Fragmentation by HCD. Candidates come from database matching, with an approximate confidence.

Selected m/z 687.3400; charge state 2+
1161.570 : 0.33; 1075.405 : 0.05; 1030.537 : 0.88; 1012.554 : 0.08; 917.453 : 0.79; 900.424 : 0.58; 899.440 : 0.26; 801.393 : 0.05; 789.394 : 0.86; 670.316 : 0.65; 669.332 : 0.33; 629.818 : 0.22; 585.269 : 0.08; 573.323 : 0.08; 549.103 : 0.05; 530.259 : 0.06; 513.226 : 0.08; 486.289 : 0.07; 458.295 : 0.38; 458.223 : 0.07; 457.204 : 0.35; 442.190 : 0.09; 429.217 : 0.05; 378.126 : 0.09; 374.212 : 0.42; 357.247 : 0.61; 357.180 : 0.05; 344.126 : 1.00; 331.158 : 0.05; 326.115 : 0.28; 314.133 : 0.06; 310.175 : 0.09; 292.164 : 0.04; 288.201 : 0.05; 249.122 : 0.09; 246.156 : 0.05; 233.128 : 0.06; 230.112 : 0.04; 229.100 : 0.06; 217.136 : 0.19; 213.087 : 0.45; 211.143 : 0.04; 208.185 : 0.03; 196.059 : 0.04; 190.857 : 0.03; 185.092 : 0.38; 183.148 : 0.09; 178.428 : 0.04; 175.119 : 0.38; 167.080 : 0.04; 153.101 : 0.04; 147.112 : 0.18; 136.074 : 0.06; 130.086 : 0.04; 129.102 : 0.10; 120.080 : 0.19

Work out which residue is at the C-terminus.
K = lysine.

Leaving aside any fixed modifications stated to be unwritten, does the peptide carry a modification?
No, there is none to report.

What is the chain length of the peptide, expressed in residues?
Its length is 12 residues.

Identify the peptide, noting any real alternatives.
DPMLQTDDTPIK
P(correct): 90%

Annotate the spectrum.
129.10  y1-H2O
130.09  y1-NH3
147.11  y1
183.15  internal PI-CO
185.09  a2
211.14  internal PI
213.09  b2
229.10  internal PM
230.11  internal QT
314.13  internal DTP
326.12  b3-H2O
344.13  b3
357.25  y3
429.22  a4
457.20  b4
458.22  internal LQTD
458.30  y4
573.32  y5
585.27  b5
629.82  y11²⁺
789.39  y7
899.44  y8-H2O
900.42  y8-NH3
917.45  y8
1030.54  y9
1161.57  y10

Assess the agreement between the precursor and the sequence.
Since the calculated m/z is 687.3345, the error works out to +8.0 ppm.